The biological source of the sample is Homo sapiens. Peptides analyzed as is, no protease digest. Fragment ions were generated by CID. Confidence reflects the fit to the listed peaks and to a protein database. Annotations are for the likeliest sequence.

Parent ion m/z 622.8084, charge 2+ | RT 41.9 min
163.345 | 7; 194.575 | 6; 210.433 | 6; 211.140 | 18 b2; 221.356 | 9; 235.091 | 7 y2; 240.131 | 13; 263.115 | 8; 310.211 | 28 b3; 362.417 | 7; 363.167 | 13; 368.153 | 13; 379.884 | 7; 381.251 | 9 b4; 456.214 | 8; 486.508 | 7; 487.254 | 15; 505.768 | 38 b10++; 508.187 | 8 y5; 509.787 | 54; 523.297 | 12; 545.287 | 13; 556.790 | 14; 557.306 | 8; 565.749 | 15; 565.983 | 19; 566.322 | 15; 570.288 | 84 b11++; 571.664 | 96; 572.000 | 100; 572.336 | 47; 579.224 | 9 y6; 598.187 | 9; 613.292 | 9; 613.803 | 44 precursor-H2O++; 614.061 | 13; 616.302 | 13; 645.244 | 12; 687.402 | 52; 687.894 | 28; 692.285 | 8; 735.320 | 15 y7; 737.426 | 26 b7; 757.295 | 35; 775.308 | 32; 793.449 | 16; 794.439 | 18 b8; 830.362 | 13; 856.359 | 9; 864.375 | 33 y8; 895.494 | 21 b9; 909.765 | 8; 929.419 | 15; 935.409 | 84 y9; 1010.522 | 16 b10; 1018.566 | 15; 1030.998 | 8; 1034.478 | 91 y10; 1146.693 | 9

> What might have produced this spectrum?
PLVAERAGTDES [firm, 99%]

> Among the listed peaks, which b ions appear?
b2, b3, b4, b7, b8, b9, b10 and b11.

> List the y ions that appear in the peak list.
y2, y5, y6, y7, y8, y9 and y10.